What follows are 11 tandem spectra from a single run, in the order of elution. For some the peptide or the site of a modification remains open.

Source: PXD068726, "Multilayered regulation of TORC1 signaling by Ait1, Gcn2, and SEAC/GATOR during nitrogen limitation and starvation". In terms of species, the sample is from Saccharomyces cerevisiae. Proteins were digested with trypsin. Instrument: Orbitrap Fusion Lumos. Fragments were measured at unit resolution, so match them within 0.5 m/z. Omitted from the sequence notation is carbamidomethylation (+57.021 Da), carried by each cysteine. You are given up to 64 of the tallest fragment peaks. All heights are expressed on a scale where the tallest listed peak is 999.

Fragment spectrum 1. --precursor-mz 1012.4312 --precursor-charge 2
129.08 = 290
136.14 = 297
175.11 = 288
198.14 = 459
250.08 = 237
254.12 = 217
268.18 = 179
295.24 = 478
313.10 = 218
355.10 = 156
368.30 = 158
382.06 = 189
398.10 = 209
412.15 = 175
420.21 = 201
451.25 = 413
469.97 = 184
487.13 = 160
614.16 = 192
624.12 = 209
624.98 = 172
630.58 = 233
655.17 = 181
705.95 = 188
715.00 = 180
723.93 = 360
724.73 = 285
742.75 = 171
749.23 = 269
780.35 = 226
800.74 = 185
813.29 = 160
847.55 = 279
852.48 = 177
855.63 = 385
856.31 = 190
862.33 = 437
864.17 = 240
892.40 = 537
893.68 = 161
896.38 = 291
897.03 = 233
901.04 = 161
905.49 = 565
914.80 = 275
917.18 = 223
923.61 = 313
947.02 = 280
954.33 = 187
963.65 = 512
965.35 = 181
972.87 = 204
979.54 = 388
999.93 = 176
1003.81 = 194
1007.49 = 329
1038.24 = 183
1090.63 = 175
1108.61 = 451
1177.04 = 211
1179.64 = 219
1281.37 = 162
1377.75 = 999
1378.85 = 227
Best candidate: S(+79.97)KPSS(+79.97)PTATDINSSASASR
Est. probability: 55%
Other possibilities: SKPS(+79.97)S(+79.97)PTATDINSSASASR - 35%; S(+79.97)KPS(+79.97)SPTATDINSSASASR - 5%
The site of the modification is ambiguous.
Organism: Saccharomyces cerevisiae
Peak identities (best match):
y14+: 1377.75
y9+: 892.40
prec-H3PO4++: 963.65
b3-H3PO4+: 295.24
b2-H3PO4+: 198.14
y11+: 1108.61
y15-H3PO4++ or b13++: 723.93
y10+: 1007.49
y1+: 175.11
y14+ 13C: 1378.85
y12+: 1179.64
y4+: 420.21
b4-H3PO4+: 382.06
a2+: 268.18

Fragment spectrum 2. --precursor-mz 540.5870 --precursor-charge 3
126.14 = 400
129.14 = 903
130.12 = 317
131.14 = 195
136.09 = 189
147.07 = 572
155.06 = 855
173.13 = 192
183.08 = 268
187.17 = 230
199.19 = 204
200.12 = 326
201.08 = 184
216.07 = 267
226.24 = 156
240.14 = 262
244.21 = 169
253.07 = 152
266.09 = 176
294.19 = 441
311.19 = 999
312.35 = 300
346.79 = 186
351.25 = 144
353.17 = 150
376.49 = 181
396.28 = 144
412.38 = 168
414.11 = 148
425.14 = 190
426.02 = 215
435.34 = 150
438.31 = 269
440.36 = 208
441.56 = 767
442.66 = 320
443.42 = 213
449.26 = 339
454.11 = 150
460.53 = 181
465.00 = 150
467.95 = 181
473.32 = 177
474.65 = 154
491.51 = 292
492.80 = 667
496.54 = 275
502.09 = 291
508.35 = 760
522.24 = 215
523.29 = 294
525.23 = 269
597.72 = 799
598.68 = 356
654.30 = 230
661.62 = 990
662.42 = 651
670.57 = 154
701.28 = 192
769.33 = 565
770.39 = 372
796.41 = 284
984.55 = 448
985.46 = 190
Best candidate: S(+79.97)LQQVSKDESSGFK
Est. probability: 70%
Other possibilities: SLQQVS(+79.97)KDESSGFK - 30%
The site of the modification is ambiguous.
Organism: Saccharomyces cerevisiae
Peak identities (best match):
b3-H3PO4+: 311.19
y1-H2O+: 129.14
prec-H3PO4+++: 508.35
y9++: 492.80
y1+: 147.07
y7+: 769.33
y9+: 984.55
y2+: 294.19
y8++: 449.26
y4+: 438.31
y5+: 525.23
b2-H3PO4+: 183.08
y6+: 654.30
y9+ 13C: 985.46
y12++: 670.57
a2+: 253.07
y3+: 351.25

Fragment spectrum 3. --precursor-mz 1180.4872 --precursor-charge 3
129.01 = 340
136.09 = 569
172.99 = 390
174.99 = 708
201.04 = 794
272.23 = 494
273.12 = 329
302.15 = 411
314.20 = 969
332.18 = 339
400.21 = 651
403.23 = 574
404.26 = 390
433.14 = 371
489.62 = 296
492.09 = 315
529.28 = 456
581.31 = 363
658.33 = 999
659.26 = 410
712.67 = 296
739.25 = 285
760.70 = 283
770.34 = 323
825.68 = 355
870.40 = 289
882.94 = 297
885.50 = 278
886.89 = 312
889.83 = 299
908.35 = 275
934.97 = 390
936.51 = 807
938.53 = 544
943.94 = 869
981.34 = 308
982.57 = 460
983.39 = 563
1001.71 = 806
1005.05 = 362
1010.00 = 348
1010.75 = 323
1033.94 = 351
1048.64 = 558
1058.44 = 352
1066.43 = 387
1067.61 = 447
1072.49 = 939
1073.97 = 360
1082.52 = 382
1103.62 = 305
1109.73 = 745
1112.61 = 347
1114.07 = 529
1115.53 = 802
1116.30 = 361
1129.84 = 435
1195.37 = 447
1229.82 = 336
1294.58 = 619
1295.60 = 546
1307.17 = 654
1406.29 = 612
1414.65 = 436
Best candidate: EAMAISEHNVKDDS(+79.97)DLS(+79.97)DKDNEYDEEKPR
Est. probability: 90%
Other possibilities: none
Chemical formula: C138H217N39O64P2S
Calculated mass: 3538.4120 Da
Bonds covered: 13 of 28
Organism: Saccharomyces cerevisiae
Residues whose order the peaks leave open: E1-A2, I5-N9, K11-D12, D13-K19, D20-E22, Y23-D24
Peak identities:
y5+: 658.33
y7+: 936.51
b17++ or y16-H3PO4++: 1001.71
b2+: 201.04
y1+: 174.99
y3+: 400.21
y10+: 1294.58
b4+: 403.23
Imm-Y: 136.09
b9+: 983.39
y10+ 13C: 1295.60
y27+++: 1114.07
y2+: 272.23
y4+: 529.28
y5+ 13C: 659.26
a2+: 172.99
b10+: 1082.52
b3+: 332.18
y17+++: 739.25
y21-NH3+++ or y21-H2O+++: 885.50

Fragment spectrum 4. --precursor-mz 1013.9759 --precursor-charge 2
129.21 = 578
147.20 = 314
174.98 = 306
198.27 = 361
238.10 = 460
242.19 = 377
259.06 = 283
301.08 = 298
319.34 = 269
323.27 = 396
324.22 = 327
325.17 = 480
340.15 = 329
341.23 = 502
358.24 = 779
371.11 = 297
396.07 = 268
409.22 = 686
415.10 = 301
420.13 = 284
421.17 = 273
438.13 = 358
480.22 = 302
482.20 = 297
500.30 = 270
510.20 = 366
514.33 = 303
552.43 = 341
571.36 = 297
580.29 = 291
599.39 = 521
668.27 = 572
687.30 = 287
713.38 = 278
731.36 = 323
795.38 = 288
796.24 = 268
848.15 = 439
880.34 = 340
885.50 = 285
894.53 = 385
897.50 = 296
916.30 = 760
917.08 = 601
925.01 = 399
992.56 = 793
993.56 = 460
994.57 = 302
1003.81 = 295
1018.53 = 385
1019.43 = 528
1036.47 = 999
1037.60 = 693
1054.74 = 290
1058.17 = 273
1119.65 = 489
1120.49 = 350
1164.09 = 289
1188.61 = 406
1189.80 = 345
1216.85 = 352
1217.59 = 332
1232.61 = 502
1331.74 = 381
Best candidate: LKEEVLT(+79.97)PTTS(+79.97)ASTPHR
Est. probability: 50%
Other possibilities: LKEEVLT(+79.97)PTTSAS(+79.97)TPHR - 10%; LKEEVLT(+79.97)PTT(+79.97)SASTPHR - 10%; LKEEVLT(+79.97)PT(+79.97)TSASTPHR - 10%
The site of the modification is ambiguous.
Peak identities (best match):
y10-H3PO4+: 1036.47
y10-H3PO4+ 13C: 1037.60
y3+: 409.22
y6+: 668.27
b5+: 599.39
b2+: 242.19
y4+: 510.20
y11-H3PO4+: 1217.59
y1+: 174.98
b3+: 371.11
b4-H2O+: 482.20
a5+: 571.36
y5-NH3+: 580.29
b7-H3PO4+: 795.38
b4+: 500.30

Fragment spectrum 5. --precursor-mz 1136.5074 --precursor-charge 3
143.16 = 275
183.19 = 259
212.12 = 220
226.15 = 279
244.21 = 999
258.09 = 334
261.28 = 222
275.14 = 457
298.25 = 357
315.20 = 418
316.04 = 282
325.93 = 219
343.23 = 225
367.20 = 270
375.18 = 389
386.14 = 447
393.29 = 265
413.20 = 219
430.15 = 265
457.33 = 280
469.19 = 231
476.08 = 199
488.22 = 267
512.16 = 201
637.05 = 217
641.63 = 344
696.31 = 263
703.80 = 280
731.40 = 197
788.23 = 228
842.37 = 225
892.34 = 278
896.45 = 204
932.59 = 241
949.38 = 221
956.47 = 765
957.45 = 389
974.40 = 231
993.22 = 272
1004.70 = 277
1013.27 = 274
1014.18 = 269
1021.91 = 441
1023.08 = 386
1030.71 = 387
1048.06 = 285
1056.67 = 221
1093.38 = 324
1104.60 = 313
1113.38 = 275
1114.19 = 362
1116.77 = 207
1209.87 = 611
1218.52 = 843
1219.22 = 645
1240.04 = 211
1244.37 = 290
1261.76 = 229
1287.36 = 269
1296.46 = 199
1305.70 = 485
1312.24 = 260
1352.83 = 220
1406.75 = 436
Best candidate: AADQADESSPLLS(+79.97)PSNSNHPSEHPQQDLNNK
Est. probability: 85%
Other possibilities: AADQADESS(+79.97)PLLSPSNSNHPSEHPQQDLNNK - 5%
The site of the modification is ambiguous.
Chemical formula: C136H212N43O58P
Calculated mass: 3406.4699 Da
Bonds covered: 14 of 30
Organism: Saccharomyces cerevisiae
Residues whose order the peaks leave open: D6-S8, S9-P10, L11-S13, P14-H19, P20-H23, Q26-D27, N30-K31
Peak identities (best match):
y21++: 1218.52
y8+: 956.47
b4+: 386.14
y18++: 1021.91
y12+: 1406.75
y8+ 13C: 957.45
y3+: 375.18
b3+: 258.09
y9+ or b21++: 1093.38
b5+: 457.33
y12++: 703.80
b2+: 143.16
y4+: 488.22
y7++: 430.15
b27+++: 974.40
y23-H3PO4++: 1261.76
b8+: 788.23
y7-NH3+: 842.37
y2+: 261.28
y19-H3PO4++ or y29-H3PO4+++: 1056.67
y6+: 731.40

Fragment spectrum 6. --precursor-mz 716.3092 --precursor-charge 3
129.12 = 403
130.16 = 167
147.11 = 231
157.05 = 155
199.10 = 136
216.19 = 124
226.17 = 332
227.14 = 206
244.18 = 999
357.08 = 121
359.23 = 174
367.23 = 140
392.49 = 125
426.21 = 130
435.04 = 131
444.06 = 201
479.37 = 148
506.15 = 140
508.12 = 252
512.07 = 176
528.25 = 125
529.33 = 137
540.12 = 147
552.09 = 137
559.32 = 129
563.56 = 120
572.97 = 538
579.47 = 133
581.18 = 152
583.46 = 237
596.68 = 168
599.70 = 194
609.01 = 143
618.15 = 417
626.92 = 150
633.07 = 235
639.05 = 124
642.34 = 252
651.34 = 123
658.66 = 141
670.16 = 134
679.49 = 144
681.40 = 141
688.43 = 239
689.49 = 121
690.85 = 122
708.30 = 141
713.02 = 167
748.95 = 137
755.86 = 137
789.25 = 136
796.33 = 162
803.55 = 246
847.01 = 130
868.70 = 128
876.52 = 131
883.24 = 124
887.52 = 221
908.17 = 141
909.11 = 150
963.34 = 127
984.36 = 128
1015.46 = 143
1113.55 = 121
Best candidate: KDDSIT(+79.97)EDEASSTDLTDPK
Est. probability: 65%
Other possibilities: KDDS(+79.97)ITEDEASSTDLTDPK - 35%
The site of the modification is ambiguous.
Organism: Saccharomyces cerevisiae
Peak identities (best match):
y2+ or b2+: 244.18
y1-H2O+: 129.12
y2-H2O+ or b2-H2O+: 226.17
b6-H3PO4+: 642.34
y6+: 688.43
y1+: 147.11
y3+ or b3+: 359.23
b9-H3PO4+: 1015.46
b13-H3PO4++: 681.40
y8+: 876.52
b5+: 559.32
b8+: 984.36
a2+: 216.19
y6+ 13C: 689.49
b9+: 1113.55

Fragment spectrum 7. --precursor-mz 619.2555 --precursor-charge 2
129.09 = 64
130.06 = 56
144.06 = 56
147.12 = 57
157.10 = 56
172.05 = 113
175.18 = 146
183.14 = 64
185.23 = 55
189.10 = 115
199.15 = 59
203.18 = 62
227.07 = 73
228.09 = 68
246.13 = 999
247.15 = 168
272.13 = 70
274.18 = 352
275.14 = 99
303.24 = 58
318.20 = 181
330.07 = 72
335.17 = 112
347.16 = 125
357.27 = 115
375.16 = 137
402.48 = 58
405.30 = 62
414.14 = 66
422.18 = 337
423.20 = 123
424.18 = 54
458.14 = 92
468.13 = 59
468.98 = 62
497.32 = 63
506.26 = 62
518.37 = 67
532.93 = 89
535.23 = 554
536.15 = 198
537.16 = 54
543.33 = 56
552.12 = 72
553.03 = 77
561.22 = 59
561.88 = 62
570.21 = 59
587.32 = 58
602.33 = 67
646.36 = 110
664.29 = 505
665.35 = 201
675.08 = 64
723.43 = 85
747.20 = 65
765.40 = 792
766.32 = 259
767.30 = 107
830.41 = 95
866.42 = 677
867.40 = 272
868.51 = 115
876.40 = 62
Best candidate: GS(+79.97)FTTELSCR
Est. probability: 95%
Other possibilities: none
Chemical formula: C47H77N14O21PS
Calculated mass: 1236.4846 Da
Bonds covered: 7 of 9
Organism: Saccharomyces cerevisiae
Residues whose order the peaks leave open: G1-F3
Peak identities:
y6+: 765.40
y7+: 866.42
y4+: 535.23
y5+: 664.29
b3-H3PO4+: 274.18
y3+: 422.18
y7+ 13C: 867.40
y6+ 13C: 766.32
y5+ 13C: 665.35
y4+ 13C: 536.15
y2-NH3+: 318.20
y1+: 175.18
b4-H3PO4+: 375.16
y3+ 13C: 423.20
y2+: 335.17
y5-H2O+: 646.36
y1-H2O+: 157.10

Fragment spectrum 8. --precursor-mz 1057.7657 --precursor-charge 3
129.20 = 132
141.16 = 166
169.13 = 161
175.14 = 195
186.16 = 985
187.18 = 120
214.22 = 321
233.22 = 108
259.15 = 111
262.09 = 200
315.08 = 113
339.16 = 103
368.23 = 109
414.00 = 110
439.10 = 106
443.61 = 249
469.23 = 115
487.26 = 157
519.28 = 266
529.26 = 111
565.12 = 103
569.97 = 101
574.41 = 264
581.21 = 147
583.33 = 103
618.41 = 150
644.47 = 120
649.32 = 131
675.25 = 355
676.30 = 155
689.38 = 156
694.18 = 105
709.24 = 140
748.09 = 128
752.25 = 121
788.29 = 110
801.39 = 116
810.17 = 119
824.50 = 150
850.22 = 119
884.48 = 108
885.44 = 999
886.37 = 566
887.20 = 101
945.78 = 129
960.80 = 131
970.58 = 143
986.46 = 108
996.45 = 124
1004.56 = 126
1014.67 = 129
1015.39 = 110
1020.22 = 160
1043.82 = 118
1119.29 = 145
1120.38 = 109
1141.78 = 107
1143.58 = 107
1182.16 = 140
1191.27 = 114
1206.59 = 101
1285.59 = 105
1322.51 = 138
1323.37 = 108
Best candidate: NVDSDEYENHESDPTS(+79.97)EEEPLGVQESR
Est. probability: 30%
Other possibilities: NVDSDEYENHES(+79.97)DPTSEEEPLGVQESR - 30%; NVDSDEYENHESDPT(+79.97)SEEEPLGVQESR - 15%; NVDS(+79.97)DEYENHESDPTSEEEPLGVQESR - 10%
The site of the modification is ambiguous.
Organism: Saccharomyces cerevisiae
Peak identities (best match):
y8+: 885.44
a2+: 186.16
y8+ 13C: 886.37
y6+: 675.25
b2+: 214.22
y4+: 519.28
y2+: 262.09
y1+: 175.14
y6+ 13C: 676.30
y5+: 618.41
y9+: 1014.67
y18-H3PO4++: 1004.56
y9-H2O+: 996.45
y7+: 788.29
y10+: 1143.58

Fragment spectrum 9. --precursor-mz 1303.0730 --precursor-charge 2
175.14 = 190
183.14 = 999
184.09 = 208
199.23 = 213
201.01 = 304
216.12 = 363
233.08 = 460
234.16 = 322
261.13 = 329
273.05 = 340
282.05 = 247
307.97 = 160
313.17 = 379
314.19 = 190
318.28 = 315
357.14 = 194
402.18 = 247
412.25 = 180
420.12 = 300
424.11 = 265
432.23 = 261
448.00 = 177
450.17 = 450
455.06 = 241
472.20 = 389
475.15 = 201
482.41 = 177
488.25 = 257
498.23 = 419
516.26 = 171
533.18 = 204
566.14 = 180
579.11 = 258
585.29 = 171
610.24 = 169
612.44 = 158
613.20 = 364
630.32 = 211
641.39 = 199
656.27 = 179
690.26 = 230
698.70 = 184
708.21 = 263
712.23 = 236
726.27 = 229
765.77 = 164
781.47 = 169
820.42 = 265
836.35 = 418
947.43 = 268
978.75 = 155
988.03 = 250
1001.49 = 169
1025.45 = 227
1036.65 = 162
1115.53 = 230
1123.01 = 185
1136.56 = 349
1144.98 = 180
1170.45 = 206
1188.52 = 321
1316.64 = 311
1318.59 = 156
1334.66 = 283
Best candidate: LFGTNPIAETEES(+79.97)GNEKEEESSK
Est. probability: 85%
Other possibilities: LFGTNPIAET(+79.97)EESGNEKEEESSK - 15%
The site of the modification is ambiguous.
Chemical formula: C105H166N27O48P
Calculated mass: 2604.1116 Da
Bonds covered: 10 of 22
Organism: Saccharomyces cerevisiae
Residues whose order the peaks leave open: L1-F2, T4-N5, I7-T10, E11-S13, G14-E16, E20-K23
Peak identities (best match):
a2+: 233.08
y4+: 450.17
y7+: 836.35
b6-NH3+: 613.20
y10+: 1136.56
b2+: 261.13
b3+: 318.28
y12-H3PO4+: 1334.66
y8-H2O+: 947.43
y6+: 708.21
y4-H2O+: 432.23
y5+: 579.11
y6-H2O+: 690.26
b7-NH3+: 726.27
b6+: 630.32
b5+: 533.18
b5-NH3+: 516.26
y13++: 781.47
b6-H2O+: 612.44

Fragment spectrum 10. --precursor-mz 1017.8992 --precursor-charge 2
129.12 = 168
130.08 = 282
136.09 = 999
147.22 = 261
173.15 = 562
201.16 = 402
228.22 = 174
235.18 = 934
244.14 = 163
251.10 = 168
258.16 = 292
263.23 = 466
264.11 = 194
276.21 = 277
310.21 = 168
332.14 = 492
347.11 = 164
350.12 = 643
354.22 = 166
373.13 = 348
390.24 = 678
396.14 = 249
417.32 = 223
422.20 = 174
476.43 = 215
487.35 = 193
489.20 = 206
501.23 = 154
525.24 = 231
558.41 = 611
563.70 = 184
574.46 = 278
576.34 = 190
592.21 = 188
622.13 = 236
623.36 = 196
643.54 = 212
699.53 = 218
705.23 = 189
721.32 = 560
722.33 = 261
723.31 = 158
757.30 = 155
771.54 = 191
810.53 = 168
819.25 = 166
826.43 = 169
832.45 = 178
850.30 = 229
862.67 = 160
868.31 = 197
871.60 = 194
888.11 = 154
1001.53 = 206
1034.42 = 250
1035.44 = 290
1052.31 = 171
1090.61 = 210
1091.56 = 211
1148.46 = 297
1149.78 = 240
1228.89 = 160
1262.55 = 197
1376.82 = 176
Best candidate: VYS(+79.97)LNNNSDEYS(+79.97)VNEK
Est. probability: 55%
Other possibilities: VYSLNNNS(+79.97)DEYS(+79.97)VNEK - 35%
The site of the modification is ambiguous.
Organism: Saccharomyces cerevisiae
Peak identities (best match):
Imm-Y: 136.09
a2+: 235.18
y3+: 390.24
y5-H3PO4+: 558.41
y6-H3PO4+: 721.32
b3-H3PO4+: 332.14
b2+: 263.23
y3-NH3+: 373.13
y2-H2O+: 258.16
y1-NH3+: 130.08
y2+: 276.21
y1+: 147.22
y6-H3PO4+ 13C: 722.33
b4-H2O+: 525.24
y7-H3PO4+: 850.30
y4+: 489.20
b7-NH3+: 868.31
b6+: 771.54
y9-H3PO4+: 1052.31
y1-H2O+: 129.12
y6+: 819.25

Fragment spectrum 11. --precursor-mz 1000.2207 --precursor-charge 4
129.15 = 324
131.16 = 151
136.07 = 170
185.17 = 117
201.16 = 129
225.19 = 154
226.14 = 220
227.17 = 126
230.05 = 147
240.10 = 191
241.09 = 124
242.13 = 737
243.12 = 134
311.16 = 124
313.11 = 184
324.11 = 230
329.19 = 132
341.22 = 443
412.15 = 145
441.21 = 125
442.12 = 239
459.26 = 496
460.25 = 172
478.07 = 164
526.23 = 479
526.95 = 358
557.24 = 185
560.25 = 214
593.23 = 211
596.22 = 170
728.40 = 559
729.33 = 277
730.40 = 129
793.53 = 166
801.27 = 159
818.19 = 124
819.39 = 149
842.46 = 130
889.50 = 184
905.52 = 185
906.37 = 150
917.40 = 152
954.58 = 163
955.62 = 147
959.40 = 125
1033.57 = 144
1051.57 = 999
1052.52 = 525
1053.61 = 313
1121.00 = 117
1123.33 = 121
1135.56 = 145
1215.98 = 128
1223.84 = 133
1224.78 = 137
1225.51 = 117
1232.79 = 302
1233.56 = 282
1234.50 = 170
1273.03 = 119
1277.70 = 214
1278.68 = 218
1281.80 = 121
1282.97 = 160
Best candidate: IQVATTTYEDNVTPQTDDNFVSNS(+79.97)PEPPEPATPSKK
Est. probability: 35%
Other possibilities: IQVATTTYEDNVT(+79.97)PQTDDNFVSNSPEPPEPATPSKK - 15%; IQVATTTYEDNVTPQT(+79.97)DDNFVSNSPEPPEPATPSKK - 15%; IQVATTTYEDNVTPQTDDNFVS(+79.97)NSPEPPEPATPSKK - 10%
The site of the modification is ambiguous.
Peak identities (best match):
y10+: 1051.57
b2+: 242.13
y7+: 728.40
y10+ 13C: 1052.52
y4+: 459.26
y10++: 526.23
b3+: 341.22
y1-H2O+: 129.15
y23-H3PO4++ or y22++: 1232.79
y7+ 13C: 729.33
y12+: 1277.70
y5+: 560.25
a3+: 313.11
y4+ 13C: 460.25
Imm-Y: 136.07
b6-H2O+: 596.22
y9+ or y18-H3PO4++: 954.58
b4+: 412.15
y10-H2O+: 1033.57
y4-H2O+: 441.21
y23++: 1281.80